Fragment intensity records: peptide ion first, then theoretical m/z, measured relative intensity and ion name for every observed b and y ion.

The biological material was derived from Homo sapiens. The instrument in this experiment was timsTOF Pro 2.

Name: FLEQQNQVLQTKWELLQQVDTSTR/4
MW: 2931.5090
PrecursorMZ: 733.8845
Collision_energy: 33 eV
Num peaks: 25
261.160 19 b2
363.199 21 y3
390.202 20 b3
464.246 38 y4
518.261 16 b4
524.275 3 y9^2
579.273 100 y5
646.320 15 b5
678.342 33 y6
760.362 8 b6
802.426 27 y13^2
806.400 49 y7
886.952 41 b14^2
888.421 21 b7
934.459 26 y8
943.494 65 b15^2
987.489 26 b8
1000.036 9 b16^2
1023.055 27 y17^2
1047.543 21 y9
1064.065 27 b17^2
1087.084 31 y18^2
1100.573 15 b9
1228.632 5 b10
1475.749 16 y12

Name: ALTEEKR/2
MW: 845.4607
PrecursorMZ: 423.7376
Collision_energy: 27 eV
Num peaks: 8
286.176 2 b3
415.219 1 b4
432.257 25 y3
544.261 2 b5
561.299 21 y4
662.347 100 y5
672.356 1 b6
775.431 3 y6

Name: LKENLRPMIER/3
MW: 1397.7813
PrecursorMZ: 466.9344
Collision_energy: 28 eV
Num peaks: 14
304.162 4 y2
323.173 10 y5^2
371.229 2 b3
401.224 9 y6^2
417.246 4 y3
457.766 3 y7^2
485.272 1 b4
514.787 26 y8^2
548.286 6 y4
579.308 100 y9^2
643.356 74 y10^2
645.339 42 y5
754.457 3 b6
982.550 3 b8

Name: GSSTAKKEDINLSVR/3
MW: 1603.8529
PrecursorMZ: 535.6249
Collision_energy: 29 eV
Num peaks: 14
474.303 53 y4
537.301 69 y9^2
566.286 55 b11^2
588.346 100 y5
601.349 9 y10^2
660.367 68 b7
687.391 56 y12^2
701.430 78 y6
816.457 32 y7
904.437 65 b9
945.500 48 y8
1017.521 33 b10
1073.595 45 y9
1201.690 49 y10

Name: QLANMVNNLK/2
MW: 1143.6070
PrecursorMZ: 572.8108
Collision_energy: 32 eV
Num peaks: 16
242.150 30 b2
260.197 16 y2
313.187 32 b3
374.240 41 y3
427.230 26 b4
488.283 98 y4
558.270 13 b5
587.351 72 y5
657.339 24 b6
718.392 71 y6
771.382 9 b7
832.435 100 y7
885.425 21 b8
903.472 53 y8
998.509 8 b9
1016.556 11 y9

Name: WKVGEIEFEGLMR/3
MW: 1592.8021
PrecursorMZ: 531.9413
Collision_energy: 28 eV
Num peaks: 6
419.243 100 y3
476.265 56 y4
600.314 89 b5
605.308 86 y5
713.398 91 b6
752.376 52 y6